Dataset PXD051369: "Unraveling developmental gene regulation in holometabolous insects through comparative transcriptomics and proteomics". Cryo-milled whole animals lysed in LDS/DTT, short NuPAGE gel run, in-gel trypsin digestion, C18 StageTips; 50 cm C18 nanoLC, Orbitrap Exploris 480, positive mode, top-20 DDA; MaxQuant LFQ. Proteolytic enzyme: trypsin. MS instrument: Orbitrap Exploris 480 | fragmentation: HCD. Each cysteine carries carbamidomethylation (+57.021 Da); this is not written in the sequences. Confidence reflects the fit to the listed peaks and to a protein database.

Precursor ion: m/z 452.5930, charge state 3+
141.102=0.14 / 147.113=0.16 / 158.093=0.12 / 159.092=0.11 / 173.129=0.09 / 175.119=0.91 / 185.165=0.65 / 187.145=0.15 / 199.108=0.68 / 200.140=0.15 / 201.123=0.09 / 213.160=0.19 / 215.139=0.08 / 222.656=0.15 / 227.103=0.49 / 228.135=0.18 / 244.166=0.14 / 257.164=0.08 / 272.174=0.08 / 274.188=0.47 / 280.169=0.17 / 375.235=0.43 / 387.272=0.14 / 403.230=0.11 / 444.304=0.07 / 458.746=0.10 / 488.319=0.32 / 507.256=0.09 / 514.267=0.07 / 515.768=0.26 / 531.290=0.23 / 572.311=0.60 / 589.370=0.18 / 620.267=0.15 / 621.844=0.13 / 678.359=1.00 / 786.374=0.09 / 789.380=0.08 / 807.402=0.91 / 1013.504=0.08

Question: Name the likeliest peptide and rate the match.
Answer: LVINIEDDRIR
Confidence in the match: near certain, 99%
Other possibilities: -

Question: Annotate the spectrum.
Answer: 158.093 -> y1-NH3, 175.119 -> y1, 185.165 -> a2, 213.160 -> b2, 222.656 -> y3++, 280.169 -> y4++, 444.304 -> y3, 458.746 -> y7++, 507.256 -> y8-NH3++, 515.768 -> y8++, 572.311 -> y9++, 621.844 -> y10++, 786.374 -> y6-NH3, 1013.504 -> y8-NH3

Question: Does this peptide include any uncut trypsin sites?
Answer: The count is 1, after R9.